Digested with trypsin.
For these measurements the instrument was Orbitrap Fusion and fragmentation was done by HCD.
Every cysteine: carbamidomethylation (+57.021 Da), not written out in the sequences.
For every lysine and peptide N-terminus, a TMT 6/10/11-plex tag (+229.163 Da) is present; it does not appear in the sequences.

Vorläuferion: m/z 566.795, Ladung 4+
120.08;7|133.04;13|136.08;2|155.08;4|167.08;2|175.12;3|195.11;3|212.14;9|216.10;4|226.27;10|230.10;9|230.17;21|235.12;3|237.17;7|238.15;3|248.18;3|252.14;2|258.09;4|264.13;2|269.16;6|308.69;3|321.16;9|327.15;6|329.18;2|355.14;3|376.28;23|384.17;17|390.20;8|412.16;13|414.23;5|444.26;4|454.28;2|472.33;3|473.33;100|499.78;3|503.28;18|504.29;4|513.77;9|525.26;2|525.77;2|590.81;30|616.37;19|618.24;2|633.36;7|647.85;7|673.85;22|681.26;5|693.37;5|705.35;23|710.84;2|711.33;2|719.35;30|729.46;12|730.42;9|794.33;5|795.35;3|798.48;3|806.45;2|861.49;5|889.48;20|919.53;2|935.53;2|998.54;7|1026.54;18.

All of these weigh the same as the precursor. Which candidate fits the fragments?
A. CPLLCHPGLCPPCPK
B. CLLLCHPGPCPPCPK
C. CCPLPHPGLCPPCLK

Candidate B. Matches (b and y ions) = 8 for A, 14 for B and 3 for C.

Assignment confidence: high
Annotation: y1 (376.28); y2 (473.33); y2++ (237.17); y3 (633.36); y5++ (414.23); b1 (390.20); b2 (503.28); b3 (616.37); b4 (729.46); b5 (889.48); b6 (1026.54); b6++ (513.77); b8++ (590.81); b10++ (719.35); a6 (998.54); internal-PG (155.08); internal-PP (195.11); internal-PC-CO (230.10); internal-HP (235.12); internal-PGP (252.14); internal-PC (258.09); internal-PCP (355.14); internal-PGPC (412.16); imm(C(cam)) (133.04); cleaved tag (230.17)